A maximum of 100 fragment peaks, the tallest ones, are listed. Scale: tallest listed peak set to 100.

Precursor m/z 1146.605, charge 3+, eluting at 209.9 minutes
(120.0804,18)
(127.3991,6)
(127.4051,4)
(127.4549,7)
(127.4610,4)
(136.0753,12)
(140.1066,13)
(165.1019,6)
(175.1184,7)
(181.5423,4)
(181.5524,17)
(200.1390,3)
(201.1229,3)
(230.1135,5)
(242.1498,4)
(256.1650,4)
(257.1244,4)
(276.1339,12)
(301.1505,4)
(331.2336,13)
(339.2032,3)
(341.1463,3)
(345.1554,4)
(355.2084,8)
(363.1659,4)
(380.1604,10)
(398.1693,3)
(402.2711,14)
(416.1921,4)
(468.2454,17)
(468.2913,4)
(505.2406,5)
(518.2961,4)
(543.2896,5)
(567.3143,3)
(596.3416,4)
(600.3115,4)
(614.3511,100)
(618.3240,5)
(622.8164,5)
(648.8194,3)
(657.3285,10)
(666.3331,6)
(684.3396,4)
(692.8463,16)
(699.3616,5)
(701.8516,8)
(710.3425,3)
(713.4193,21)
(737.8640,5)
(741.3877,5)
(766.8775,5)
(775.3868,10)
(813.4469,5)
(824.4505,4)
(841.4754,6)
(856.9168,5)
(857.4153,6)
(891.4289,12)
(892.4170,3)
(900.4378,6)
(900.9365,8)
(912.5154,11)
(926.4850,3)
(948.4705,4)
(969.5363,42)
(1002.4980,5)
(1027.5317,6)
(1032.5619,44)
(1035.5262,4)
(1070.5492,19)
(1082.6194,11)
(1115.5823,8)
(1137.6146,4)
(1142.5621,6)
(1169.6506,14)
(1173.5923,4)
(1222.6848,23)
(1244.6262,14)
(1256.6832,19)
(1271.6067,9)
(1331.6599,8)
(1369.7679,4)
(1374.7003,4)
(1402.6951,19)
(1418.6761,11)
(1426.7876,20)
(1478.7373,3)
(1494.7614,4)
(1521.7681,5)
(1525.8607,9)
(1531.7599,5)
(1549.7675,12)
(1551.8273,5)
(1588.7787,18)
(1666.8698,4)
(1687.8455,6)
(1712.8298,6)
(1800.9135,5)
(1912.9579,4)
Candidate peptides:
#1 ASLDRPFTNLESAFYSIVGLSSLGAQVPDAK[Propionyl]K 0.90
Modifications: propionylation on K31
Chemical formula: C155H245N39O49
Backbone bonds with an ion: 22 of 31
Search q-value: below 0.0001
Source protein: Dolichyl-diphosphooligosaccharide--protein glycosyltransferase subunit 2 (RPN2, P04844)
Location: 39-70
Organism: Homo sapiens
Fragment ions:
120.08,imm F
136.08,imm Y
201.12,internal SL
242.15,internal LGA
256.17,internal AK[Propionyl]
257.12,internal GAQ
331.23,y2+
345.16,internal FTN-H2O
363.17,internal FTN
380.16,internal FYS-H2O
398.17,internal FYS
402.27,y3+
468.25,internal PDAK[Propionyl]
543.29,b5+
596.34,y5-H2O+
614.35,y5+
622.82,b11++
657.33,b12-H2O++
666.33,b12++
692.85,b13-H2O++
701.85,b13++
713.42,y6+
766.88,b14-NH3++
775.39,b14++
824.45,y7-NH3+
841.48,y7+
856.92,b15++
857.42,b15++ isotope
891.43,b16-H2O++
900.44,b16++
900.94,b16++ isotope
912.52,y8+
948.47,b17-NH3++
969.54,y9+
1002.50,b9+
1082.62,y10+
1115.58,b10+
1169.65,y11+
1244.63,b11+
1256.68,y12+
1331.66,b12+
1369.77,y13+
1374.70,a13+
1402.70,b13+
1426.79,y14+
1521.77,a14+
1525.86,y15+
1531.76,b14-H2O+
1549.77,b14+
1712.83,b15+
1912.96,b17+

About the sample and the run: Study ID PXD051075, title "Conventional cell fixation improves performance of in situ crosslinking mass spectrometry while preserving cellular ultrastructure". Organisms in this study: Escherichia coli and Homo sapiens. The sample: strain: A549; material: cells; treatment: no fixation; dose: 1 mM labeling reagent; time: 30 min labeling; medium: Ham's F-12K with 10% FBS. The digesting enzyme was trypsin. MS2 spectra: HCD, acquired on Orbitrap Eclipse.